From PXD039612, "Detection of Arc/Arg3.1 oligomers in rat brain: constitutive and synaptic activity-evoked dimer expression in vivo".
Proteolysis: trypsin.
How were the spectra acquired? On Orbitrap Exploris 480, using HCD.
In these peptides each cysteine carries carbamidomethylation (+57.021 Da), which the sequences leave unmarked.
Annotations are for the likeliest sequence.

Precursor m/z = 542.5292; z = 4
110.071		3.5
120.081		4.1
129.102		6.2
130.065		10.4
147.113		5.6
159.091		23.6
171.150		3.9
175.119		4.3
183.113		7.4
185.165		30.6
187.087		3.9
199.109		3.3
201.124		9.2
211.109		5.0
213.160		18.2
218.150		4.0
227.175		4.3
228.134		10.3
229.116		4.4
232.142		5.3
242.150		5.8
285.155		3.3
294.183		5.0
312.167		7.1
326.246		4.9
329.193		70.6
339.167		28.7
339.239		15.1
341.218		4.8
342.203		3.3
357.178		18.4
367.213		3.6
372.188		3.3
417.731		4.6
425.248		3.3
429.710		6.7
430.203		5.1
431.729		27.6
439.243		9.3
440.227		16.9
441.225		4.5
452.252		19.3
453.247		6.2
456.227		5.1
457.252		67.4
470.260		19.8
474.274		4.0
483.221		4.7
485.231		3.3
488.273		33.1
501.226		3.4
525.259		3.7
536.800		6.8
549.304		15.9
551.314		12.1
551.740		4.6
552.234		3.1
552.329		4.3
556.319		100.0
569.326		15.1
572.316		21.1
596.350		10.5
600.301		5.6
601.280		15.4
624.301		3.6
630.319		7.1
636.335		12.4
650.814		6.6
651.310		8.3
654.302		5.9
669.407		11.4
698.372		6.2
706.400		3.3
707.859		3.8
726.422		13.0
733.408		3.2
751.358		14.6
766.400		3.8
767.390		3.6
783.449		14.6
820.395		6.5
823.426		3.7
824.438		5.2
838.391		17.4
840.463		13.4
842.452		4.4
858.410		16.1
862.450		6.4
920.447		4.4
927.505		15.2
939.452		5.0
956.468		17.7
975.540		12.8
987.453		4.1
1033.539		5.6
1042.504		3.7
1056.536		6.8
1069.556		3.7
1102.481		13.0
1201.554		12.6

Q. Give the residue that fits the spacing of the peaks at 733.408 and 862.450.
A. Gap: 129.042 | Match: glutamate (E) | Residue mass: 129.043

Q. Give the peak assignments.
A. y1 147.11; y2 294.18; y3^2 183.11; y4 452.25; y5 549.30; y6 636.34; y7 751.36; y8 838.39; b5 596.35; b6 733.41; b6^2 367.21; b7 862.45; b7^2 431.73; b8 975.54; b8^2 488.27; b9^2 536.80; b10^2 572.32; b13^2 766.40; y1-H2O 129.10; y8-H2O 820.40; imm(H) 110.07; imm(F) 120.08; imm(W) 159.09

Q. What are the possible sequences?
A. RTPLQHELPAWSDSPSAFK
Probability correct: 0.99